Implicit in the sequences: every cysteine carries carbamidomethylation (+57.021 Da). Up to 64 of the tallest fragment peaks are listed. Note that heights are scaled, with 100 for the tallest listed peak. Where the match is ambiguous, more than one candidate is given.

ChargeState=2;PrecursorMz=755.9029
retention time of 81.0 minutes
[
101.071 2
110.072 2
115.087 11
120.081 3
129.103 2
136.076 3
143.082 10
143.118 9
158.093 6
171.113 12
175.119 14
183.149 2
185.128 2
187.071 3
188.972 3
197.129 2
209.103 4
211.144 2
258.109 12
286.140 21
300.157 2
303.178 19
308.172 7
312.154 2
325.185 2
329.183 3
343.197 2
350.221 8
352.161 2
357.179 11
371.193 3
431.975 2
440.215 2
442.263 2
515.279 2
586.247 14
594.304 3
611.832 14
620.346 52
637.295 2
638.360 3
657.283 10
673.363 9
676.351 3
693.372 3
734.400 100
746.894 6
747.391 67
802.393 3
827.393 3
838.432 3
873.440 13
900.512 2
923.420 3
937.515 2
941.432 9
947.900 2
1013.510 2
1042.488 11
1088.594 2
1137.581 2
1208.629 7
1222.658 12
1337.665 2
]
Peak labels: y1 +R = 175.119; y3 +GA = 303.178; y6 +LQE = 673.363; y7 +E = 802.393; y8 +A = 873.440; y9 2+ +R = 515.279; y11 2+ +PL = 620.346; b1 +[+43.0058]-V = 143.082; b5 = 638.360; b7 +AE = 838.432; b10 +LQE = 1208.629; y1-NH3 = 158.093; y11-NH3 = 1222.658; y11-NH3 2+ = 611.832; y12-NH3 2+ = 676.351; a1 = 115.087; parent-H2O 2+ = 746.894; parent-NH3 2+ = 747.391; internal PL-CO = 183.149; internal EG = 187.071; internal PL = 211.144; internal QE = 258.109; internal ELQ = 371.193; Imm-Q = 101.071
Sequence: [+43.0058]-VEPLRAELQEGAR (0.90)
Modifications: carbamylation on the N-terminus
Precursor error: +0.9 ppm
Bond coverage: 8 of 12
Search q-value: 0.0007
Protein match: Apolipoprotein A-I (APOA1, P02647)
Location: 143-155
Taxon: Homo sapiens
Order not shown by the fragments: P3-L4, L8-E10, G11-A12

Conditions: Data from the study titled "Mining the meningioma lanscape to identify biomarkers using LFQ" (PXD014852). This sample is of Homo sapiens origin. Recorded for this sample: material: brain tumor tissue; clinical group: meningioma. Protease used: trypsin. Mass spectrometer Q Exactive, fragmentation HCD.